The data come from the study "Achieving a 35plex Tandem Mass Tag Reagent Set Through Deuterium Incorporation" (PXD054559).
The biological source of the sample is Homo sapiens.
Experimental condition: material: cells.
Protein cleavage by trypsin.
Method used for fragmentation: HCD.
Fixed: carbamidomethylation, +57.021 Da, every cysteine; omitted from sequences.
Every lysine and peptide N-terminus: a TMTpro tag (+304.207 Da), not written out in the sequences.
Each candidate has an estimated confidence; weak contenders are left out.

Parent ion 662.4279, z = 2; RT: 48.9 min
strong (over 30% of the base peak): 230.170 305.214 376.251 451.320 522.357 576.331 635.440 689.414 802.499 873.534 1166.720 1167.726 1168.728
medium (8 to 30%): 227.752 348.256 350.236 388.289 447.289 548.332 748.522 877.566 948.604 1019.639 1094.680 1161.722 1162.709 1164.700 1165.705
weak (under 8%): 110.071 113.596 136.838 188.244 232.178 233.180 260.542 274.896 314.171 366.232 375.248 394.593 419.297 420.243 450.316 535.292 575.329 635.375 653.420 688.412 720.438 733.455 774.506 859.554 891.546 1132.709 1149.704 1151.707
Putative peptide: AAELLAK, almost certain
Formula: C48[13C]14H108N10[15N]4O16; Calculated mass: 1322.8419 Da; Precursor error: -0.5 ppm; Bonds covered: 6 of 6; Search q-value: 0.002; Precursor neutral mass: 1322.841 Da; Residues whose order the peaks leave open: none
Matched peaks:
305.214 → tag ion
314.171 → int(AEL)
348.256 → a1
376.251 → b1
419.297 → a2
447.289 → b2
451.320 → y1
522.357 → y2
548.332 → a3
576.331 → b3
635.440 → y3
653.420 → parent-H2O++
689.414 → b4
748.522 → y4
774.506 → a5
802.499 → b5
859.554 → y5-H2O
873.534 → b6
877.566 → y5
948.604 → y6